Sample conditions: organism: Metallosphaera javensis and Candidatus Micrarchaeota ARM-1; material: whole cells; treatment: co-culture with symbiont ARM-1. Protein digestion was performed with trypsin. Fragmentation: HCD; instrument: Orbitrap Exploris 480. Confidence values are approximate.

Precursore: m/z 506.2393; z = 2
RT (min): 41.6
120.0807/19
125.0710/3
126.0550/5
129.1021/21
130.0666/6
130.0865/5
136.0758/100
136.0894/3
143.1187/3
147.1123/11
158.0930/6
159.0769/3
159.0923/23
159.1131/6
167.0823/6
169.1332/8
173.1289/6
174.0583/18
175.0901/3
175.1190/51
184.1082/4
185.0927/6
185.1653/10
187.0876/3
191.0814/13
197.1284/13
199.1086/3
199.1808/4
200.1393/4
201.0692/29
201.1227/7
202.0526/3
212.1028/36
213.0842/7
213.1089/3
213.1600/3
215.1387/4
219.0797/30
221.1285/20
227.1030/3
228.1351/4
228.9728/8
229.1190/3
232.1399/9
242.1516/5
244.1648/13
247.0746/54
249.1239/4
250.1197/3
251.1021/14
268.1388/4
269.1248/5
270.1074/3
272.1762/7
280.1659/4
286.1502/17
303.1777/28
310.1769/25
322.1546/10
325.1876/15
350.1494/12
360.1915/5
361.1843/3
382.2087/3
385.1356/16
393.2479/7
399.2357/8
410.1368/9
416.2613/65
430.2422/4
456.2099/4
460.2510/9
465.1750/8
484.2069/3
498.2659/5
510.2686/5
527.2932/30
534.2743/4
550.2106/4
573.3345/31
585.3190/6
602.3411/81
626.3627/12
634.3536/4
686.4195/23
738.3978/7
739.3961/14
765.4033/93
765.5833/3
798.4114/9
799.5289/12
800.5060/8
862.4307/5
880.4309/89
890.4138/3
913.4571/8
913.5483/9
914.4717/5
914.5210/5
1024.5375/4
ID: MDYWIQR
Estimated probability: 99%
Modifications: none
Monoisotopic mass: 1010.4644 Da
Precursor mass error: -0.3 ppm
Matched intensity: 50%
Neutral mass: 1010.464 Da
Assigned peaks: 136.0758 is Y immonium, 765.4033 is y5, 880.4309 is y6, 602.3411 is y4, 416.2613 is y3, 247.0746 is b2, 175.1190 is y1, 219.0797 is a2, 303.1777 is y2, 159.0923 is W immonium, 286.1502 is y2-NH3, 350.1494 is int YW, 322.1546 is int YW-CO, 410.1368 is b3, 399.2357 is y3-NH3, 465.1750 is int DYW, 158.0930 is y1-NH3, 585.3190 is y4-NH3, 242.1516 is int IQ